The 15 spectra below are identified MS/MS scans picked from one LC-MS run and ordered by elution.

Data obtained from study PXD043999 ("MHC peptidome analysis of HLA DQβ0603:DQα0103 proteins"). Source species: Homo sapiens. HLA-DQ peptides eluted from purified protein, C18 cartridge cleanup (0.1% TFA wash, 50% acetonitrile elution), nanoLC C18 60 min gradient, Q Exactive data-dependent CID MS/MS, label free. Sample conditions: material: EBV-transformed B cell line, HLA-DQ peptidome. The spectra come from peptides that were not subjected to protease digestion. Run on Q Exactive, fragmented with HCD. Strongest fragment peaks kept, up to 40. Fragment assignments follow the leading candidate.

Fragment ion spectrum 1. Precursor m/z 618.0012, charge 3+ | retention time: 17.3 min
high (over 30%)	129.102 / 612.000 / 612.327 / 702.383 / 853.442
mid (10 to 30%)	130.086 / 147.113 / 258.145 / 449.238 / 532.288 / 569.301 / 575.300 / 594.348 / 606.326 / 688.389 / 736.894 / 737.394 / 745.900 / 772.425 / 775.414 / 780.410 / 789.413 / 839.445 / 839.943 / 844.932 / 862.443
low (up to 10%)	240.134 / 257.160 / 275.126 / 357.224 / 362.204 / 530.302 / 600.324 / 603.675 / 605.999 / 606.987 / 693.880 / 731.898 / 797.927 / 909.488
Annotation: y1-18 = 129.10, y1-17 = 130.09, y1 = 147.11, y2-18 = 257.16, y2-17 = 258.15, b3 = 357.22, y3 = 362.20, y4 = 449.24, b10(2+) = 530.30, b11(2+) = 594.35, precursor-18(3+) = 612.00, precursor-17(3+) = 612.33, b13-17(2+) = 693.88, b13(2+) = 702.38, b14-18(2+) = 736.89, b14-17(2+) = 737.39, b14(2+) = 745.90, b15-18(2+) = 780.41, b15(2+) = 789.41, y16-18(2+) = 839.45, y16-17(2+) = 839.94, b16-17(2+) = 844.93, b16(2+) = 853.44, y8-18 = 862.44
Proposed peptide: RLSSLRASTSKSESSQK (90%)
Elemental formula: C74H134N26O29
Monoisotopic mass: 1850.9810 Da
Explained intensity: 74%
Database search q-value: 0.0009
Protein match: Small ribosomal subunit protein eS6 (RPS6, P62753)
Position in protein: 233-249
Organism: Homo sapiens

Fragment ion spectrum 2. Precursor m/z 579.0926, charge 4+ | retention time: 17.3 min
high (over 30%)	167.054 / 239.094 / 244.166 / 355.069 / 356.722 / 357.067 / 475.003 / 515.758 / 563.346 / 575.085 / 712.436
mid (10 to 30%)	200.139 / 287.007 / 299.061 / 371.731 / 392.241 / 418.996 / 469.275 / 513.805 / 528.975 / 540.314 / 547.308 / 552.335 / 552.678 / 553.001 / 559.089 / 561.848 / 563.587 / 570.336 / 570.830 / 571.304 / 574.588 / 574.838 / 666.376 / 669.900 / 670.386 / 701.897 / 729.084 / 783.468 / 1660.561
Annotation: b2 = 200.14, y2 = 244.17, y7(2+) = 356.72, b7(2+) = 371.73, y8(2+) = 392.24, int. PTKAA = 469.28, precursor-18(4+) = 574.59, precursor-17(4+) = 574.84, b13(2+) = 666.38, b14(2+) = 701.90, y7 = 712.44, y22(3+) = 729.08, y8 = 783.47
Proposed peptide: KAKQASKKTAM(+15.99)AAAKAPTKAAPK (90%)
Elemental formula: C100H181N31O29S
Monoisotopic mass: 2312.3362 Da
Explained intensity: 30%
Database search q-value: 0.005
Protein match: Large ribosomal subunit protein eL24 (RPL24, P83731)
Position in protein: 117-139
Organism: Homo sapiens

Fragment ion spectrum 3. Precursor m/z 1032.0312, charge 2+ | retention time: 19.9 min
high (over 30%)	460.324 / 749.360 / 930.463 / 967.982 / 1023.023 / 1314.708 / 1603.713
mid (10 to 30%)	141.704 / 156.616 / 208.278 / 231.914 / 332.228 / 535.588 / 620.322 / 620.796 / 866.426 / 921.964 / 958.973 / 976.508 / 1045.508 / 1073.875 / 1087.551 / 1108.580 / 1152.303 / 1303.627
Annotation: y3 = 332.23, y4 = 460.32, b5 = 620.32, b6 = 749.36, b16(2+) = 866.43, b17-17(2+) = 921.96, b17(2+) = 930.46, b18(2+) = 958.97, y9 = 976.51, precursor-18(2+) = 1023.02, b10 = 1087.55, b12 = 1303.63, y13 = 1314.71, b15 = 1603.71
Proposed peptide: GRDKYEPAAVSEQGDKKGK (90%)
Elemental formula: C87H143N27O31
Monoisotopic mass: 2062.0443 Da
Explained intensity: 74%
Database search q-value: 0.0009
Protein match: Sodium/potassium-transporting ATPase subunit alpha-1 (ATP1A1, P05023)
Position in protein: 6-24
Organism: Homo sapiens

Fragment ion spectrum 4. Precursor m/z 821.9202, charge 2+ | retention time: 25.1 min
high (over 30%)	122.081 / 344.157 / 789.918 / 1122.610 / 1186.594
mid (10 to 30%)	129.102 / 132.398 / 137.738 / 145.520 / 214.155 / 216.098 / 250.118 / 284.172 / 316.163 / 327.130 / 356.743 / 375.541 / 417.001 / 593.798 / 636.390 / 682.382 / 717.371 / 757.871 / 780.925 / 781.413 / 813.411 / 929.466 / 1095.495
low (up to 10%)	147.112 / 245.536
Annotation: y1-18 = 129.10, y1 = 147.11, b2 = 216.10, y2 = 284.17, a3 = 316.16, b3-17 = 327.13, b3 = 344.16, y10(2+) = 593.80, precursor-64(2+) = 789.92, precursor-17(2+) = 813.41, y7 = 929.47, y10-64 = 1122.61, y10 = 1186.59
Proposed peptide: TNQIGTVNDRLM(+15.99)HK (90%)
Elemental formula: C67H115N23O23S
Monoisotopic mass: 1641.8257 Da
Explained intensity: 62%
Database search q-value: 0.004
Protein match: IST1 homolog (IST1, P53990)
Position in protein: 138-151
Organism: Homo sapiens

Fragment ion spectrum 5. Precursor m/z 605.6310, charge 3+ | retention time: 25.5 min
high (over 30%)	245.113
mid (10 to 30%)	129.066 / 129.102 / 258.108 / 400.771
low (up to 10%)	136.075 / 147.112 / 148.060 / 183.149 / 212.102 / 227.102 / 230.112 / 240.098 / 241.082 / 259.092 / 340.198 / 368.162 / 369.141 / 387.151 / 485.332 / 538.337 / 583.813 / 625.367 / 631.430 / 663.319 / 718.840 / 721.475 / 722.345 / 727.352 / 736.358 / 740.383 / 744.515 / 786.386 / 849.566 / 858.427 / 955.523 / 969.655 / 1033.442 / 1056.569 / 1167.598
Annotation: b2 = 129.07, y1 = 148.06, int. PN = 212.10, y2-18 = 227.10, a3 = 230.11, b3-18 = 240.10, int. EE-18 = 241.08, y2 = 245.11, b3 = 258.11, int. EE = 259.09, int. PNK = 340.20, b4-18 = 369.14, b4 = 387.15, int. PNKVV = 538.34, b14-18(2+) = 727.35, b14(2+) = 736.36, b10 = 1033.44
Proposed peptide: GAEEQTSKDSPNKVVPE (90%)
Elemental formula: C75H123N21O31
Monoisotopic mass: 1813.8694 Da
Explained intensity: 60%
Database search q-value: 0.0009
Protein match: Trans-Golgi network integral membrane protein 2 (TGOLN2, O43493)
Position in protein: 239-255
Organism: Homo sapiens

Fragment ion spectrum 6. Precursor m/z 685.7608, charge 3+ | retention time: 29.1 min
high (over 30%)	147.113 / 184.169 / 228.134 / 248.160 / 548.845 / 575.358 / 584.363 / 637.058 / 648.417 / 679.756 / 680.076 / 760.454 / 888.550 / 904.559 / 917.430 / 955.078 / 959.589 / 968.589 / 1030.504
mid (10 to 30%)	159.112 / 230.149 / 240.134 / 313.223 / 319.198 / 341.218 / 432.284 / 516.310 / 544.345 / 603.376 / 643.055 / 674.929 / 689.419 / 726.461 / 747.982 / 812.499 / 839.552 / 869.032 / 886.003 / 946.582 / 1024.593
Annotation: y1 = 147.11, a2 = 159.11, a3 = 230.15, b3-18 = 240.13, y2 = 248.16, int. IAK = 313.22, y3 = 319.20, y4 = 432.28, y10(2+) = 544.35, b10(2+) = 548.85, b11-18(2+) = 575.36, b11(2+) = 584.36, b12(2+) = 648.42, b13-18(2+) = 674.93, precursor-18(3+) = 679.76, y6 = 689.42, b7 = 726.46, b14(2+) = 747.98, y7 = 760.45, b15(2+) = 812.50, b8 = 839.55, b16(2+) = 869.03, y8 = 888.55, b17(2+) = 904.56, b18(2+) = 955.08, y9 = 959.59, b9 = 968.59
Proposed peptide: SVARIAKLEKAKAKELATK (99%)
Elemental formula: C91H167N27O26
Monoisotopic mass: 2054.2576 Da
Explained intensity: 66%
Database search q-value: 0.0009
Protein match: Large ribosomal subunit protein eL8 (RPL7A, P62424)
Position in protein: 246-264
Organism: Homo sapiens

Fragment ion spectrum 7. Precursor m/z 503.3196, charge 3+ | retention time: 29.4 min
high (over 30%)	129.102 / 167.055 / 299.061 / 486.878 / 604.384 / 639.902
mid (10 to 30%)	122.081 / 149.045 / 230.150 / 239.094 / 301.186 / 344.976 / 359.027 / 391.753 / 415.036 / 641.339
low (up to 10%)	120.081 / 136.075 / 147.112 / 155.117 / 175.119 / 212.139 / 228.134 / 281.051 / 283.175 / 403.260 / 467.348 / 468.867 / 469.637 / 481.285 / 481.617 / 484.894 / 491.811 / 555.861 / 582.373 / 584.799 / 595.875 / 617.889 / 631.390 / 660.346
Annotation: y1 = 175.12, b2-18 = 212.14, y4-17(2+) = 228.13, b2 = 230.15, b3-18 = 283.18, b3 = 301.19, y10(3+) = 403.26, y12(3+) = 469.64, y8(2+) = 491.81, y9(2+) = 555.86, y10-17(2+) = 595.88, y10(2+) = 604.38, y11-17(2+) = 631.39, y11(2+) = 639.90
Proposed peptide: TKAPKIQRLVTPR (90%)
Elemental formula: C67H122N22O17
Monoisotopic mass: 1506.9358 Da
Explained intensity: 36%
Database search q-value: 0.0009
Protein match: Small ribosomal subunit protein eS6 (RPS6, P62753)
Position in protein: 171-183
Organism: Homo sapiens

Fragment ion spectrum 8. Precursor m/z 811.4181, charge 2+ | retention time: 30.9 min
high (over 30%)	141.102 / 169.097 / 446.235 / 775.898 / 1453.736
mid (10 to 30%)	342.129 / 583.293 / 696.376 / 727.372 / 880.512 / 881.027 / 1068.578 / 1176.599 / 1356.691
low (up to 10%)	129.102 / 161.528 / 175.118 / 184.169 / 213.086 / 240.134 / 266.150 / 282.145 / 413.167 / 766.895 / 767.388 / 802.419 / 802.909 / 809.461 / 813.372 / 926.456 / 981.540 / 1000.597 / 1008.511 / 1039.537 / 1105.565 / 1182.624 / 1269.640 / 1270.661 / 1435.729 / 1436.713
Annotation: a2 = 141.10, b2 = 169.10, y1 = 175.12, b3 = 266.15, int. PPS = 282.15, y4 = 446.24, y5 = 583.29, y6 = 696.38, y14(2+) = 727.37, y15-18(2+) = 766.90, y15-17(2+) = 767.39, y15(2+) = 775.90, precursor-18(2+) = 802.42, precursor-17(2+) = 802.91, y7 = 809.46, b9 = 813.37, b10 = 926.46, y9 = 981.54, b11 = 1039.54, y10 = 1068.58, b12 = 1176.60, y11 = 1182.62, y13 = 1356.69, y14-18 = 1435.73, y14-17 = 1436.71, y14 = 1453.74
Proposed peptide: APPSSNSTAILHPSSR (99%)
Elemental formula: C68H112N22O24
Monoisotopic mass: 1620.8220 Da
Explained intensity: 83%
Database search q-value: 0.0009
Protein match: Small conductance calcium-activated potassium channel protein 3 (KCNN3, Q9UGI6)
Position in protein: 110-125
Organism: Homo sapiens

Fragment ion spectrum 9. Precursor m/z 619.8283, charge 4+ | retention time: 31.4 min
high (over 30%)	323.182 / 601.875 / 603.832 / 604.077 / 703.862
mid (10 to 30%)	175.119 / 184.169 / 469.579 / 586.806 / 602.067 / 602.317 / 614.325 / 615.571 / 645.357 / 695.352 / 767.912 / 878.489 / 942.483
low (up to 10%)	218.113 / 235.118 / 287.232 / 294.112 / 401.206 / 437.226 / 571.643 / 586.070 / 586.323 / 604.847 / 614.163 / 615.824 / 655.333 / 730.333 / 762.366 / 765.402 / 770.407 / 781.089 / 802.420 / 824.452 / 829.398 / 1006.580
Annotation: y1 = 175.12, int. PH = 235.12, y4(2+) = 323.18, y9(3+) = 437.23, y10(3+) = 469.58, y8(2+) = 586.81, y19(4+) = 602.07, y19(4+) isotope = 602.32, precursor-64(4+) = 603.83, precursor-64(4+) isotope = 604.08, precursor-17(4+) = 615.57, precursor-17(4+) isotope = 615.82, y4 = 645.36, y9(2+) = 655.33, y10-17(2+) = 695.35, y10(2+) = 703.86, b7 = 730.33, int. PHFHKD = 762.37, b8-64 = 765.40, y11(2+) = 767.91, y19(3+) = 802.42, y12(2+) = 824.45, b8 = 829.40, b9-64 = 878.49, b9 = 942.48, b10-64 = 1006.58
Proposed peptide: APSRNGM(+15.99)VLKPHFHKDWQRR (90%)
Elemental formula: C109H170N38O27S
Monoisotopic mass: 2475.2818 Da
Explained intensity: 74%
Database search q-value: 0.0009
Protein match: Large ribosomal subunit protein eL13 (RPL13, P26373)
Position in protein: 2-21
Organism: Homo sapiens

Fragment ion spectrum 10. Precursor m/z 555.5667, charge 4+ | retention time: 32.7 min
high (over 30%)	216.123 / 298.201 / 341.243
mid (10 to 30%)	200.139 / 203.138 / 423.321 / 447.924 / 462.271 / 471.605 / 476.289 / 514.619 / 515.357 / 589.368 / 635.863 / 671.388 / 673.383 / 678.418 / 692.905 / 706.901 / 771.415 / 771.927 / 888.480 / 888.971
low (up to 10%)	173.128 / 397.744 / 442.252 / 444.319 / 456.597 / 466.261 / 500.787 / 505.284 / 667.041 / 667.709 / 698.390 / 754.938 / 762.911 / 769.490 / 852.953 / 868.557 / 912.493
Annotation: y2 = 203.14, y4 = 444.32, b11(3+) = 447.92, y9-18(2+) = 466.26, b12(3+) = 471.61, int. YAKL = 476.29, b13(3+) = 514.62, y5 = 515.36, b10(2+) = 635.86, b11(2+) = 671.39, y6 = 678.42, b12-17(2+) = 698.39, b12(2+) = 706.90, b13-17(2+) = 762.91, b13(2+) = 771.42, b14(2+) = 852.95, b15(2+) = 888.48
Proposed peptide: KQRTKKNKEEAAEYAKLLA (90%)
Elemental formula: C97H167N29O30
Monoisotopic mass: 2218.2434 Da
Explained intensity: 34%
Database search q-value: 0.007
Protein match: Small ribosomal subunit protein eS6 (RPS6, P62753)
Position in protein: 196-214
Organism: Homo sapiens

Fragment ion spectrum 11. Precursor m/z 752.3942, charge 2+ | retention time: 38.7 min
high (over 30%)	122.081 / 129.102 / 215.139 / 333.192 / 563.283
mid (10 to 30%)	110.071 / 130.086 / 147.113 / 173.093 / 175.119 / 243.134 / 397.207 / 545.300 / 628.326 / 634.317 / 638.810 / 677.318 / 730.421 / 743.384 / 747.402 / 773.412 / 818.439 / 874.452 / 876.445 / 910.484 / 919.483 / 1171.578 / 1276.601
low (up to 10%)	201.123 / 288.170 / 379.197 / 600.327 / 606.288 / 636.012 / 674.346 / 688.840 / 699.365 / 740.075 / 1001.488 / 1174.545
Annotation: y1-18 = 129.10, y1-17 = 130.09, y1 = 147.11, y2 = 333.19, y5 = 606.29, b6 = 628.33, y12(2+) = 638.81, y6 = 677.32, b7 = 699.37, precursor-18(2+) = 743.38, y8 = 876.45, b12 = 1171.58, y12 = 1276.60
Proposed peptide: KVGDDIAKATGDWK (99%)
Elemental formula: C66H106N18O22
Monoisotopic mass: 1502.7729 Da
Explained intensity: 41%
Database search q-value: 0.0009
Protein match: Large ribosomal subunit protein uL11 (RPL12, P30050)
Position in protein: 41-54
Organism: Homo sapiens

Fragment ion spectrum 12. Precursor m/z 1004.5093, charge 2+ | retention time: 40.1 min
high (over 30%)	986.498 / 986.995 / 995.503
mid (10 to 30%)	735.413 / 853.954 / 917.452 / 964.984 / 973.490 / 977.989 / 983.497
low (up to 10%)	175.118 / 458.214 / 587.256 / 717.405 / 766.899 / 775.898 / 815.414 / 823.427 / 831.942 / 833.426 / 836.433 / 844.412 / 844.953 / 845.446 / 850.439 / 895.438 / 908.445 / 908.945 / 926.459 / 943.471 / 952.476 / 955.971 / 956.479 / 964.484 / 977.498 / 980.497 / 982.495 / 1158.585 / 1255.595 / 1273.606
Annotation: y1 = 175.12, b3 = 458.21, b4 = 587.26, y6-18 = 717.41, y6 = 735.41, y13-18(2+) = 766.90, y13(2+) = 775.90, b6 = 844.41, y14-18(2+) = 844.95, y14-17(2+) = 845.45, y7 = 850.44, y14(2+) = 853.95, b15-18(2+) = 908.45, b15-17(2+) = 908.95, b15(2+) = 917.45, precursor-18(2+) = 995.50, b10-18 = 1255.60, b10 = 1273.61
Proposed peptide: WDRETRSARDTAQIFR (90%)
Elemental formula: C85H134N30O27
Monoisotopic mass: 2007.0035 Da
Explained intensity: 49%
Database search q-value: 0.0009
Protein match: HLA class I histocompatibility antigen, alpha chain E (HLA-E, P13747)
Position in protein: 81-96
Organism: Homo sapiens

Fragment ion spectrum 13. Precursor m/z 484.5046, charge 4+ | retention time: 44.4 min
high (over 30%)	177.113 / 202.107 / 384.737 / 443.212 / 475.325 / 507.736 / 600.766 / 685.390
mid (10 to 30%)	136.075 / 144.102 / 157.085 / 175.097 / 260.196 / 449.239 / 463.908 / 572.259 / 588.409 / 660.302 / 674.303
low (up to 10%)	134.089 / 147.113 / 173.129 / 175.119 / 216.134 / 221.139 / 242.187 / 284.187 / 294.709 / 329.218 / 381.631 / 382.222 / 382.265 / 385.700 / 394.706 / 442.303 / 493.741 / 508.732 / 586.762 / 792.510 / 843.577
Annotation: y1 = 147.11, y2-18 = 242.19, y2 = 260.20, y5(2+) = 294.71, int. LSK = 329.22, b7(2+) = 385.70, int. LSKL = 442.30, b8(2+) = 443.21, y4 = 475.33, b9(2+) = 507.74, b10(2+) = 572.26, y5 = 588.41, b11(2+) = 600.77, b12(2+) = 674.30, y7 = 792.51
Proposed peptide: ARREAGEDEEGFLSKLK (99%)
Elemental formula: C82H135N25O29
Monoisotopic mass: 1933.9858 Da
Explained intensity: 42%
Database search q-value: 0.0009
Protein match: DnaJ homolog subfamily A member 3, mitochondrial (DNAJA3, Q96EY1)
Position in protein: 459-475
Organism: Homo sapiens

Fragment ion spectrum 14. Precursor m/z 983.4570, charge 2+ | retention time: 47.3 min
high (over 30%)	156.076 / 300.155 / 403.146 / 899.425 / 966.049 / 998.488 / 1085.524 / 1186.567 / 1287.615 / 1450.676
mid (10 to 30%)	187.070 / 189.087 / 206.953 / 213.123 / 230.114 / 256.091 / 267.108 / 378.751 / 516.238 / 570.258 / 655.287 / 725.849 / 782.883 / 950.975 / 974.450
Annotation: y1 = 156.08, int. GE = 187.07, a2 = 189.09, b3-18 = 256.09, y2-18 = 267.11, int. GEI = 300.16, b4 = 403.15, b5 = 516.24, y4 = 570.26, y12(2+) = 725.85, y7 = 899.43, precursor-18(2+) = 974.45, y8 = 998.49, y9 = 1085.52, y10 = 1186.57, y11 = 1287.62, y12 = 1450.68
Proposed peptide: DTGEIYTTSVTLDREEH (99%)
Elemental formula: C82H128N22O34
Monoisotopic mass: 1964.8963 Da
Explained intensity: 74%
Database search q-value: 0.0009
Protein match: Desmoglein-2 (DSG2, Q14126)
Position in protein: 216-232
Organism: Homo sapiens

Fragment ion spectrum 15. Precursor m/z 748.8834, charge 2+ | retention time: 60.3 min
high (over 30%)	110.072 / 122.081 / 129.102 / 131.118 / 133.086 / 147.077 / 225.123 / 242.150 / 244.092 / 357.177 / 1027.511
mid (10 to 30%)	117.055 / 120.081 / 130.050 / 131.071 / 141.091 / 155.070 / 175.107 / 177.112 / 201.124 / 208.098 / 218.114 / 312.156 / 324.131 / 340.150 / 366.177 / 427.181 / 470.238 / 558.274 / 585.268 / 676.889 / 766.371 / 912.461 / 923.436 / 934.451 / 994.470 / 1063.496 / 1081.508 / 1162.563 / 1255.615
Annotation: Imm-H = 110.07, y2 = 175.11, b2-17 = 225.12, b2 = 242.15, int. DHA = 324.13, b3-17 = 340.15, b3 = 357.18, int. IDH = 366.18, y5 = 470.24, y6 = 585.27, y12 = 1255.62
Proposed peptide: LQDIDTIIDHASVG (90%)
Elemental formula: C64H105N17O24
Monoisotopic mass: 1495.7518 Da
Explained intensity: 34%
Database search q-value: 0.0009
Protein match: Rab3 GTPase-activating protein non-catalytic subunit (RAB3GAP2, Q9H2M9)
Position in protein: 258-271
Organism: Homo sapiens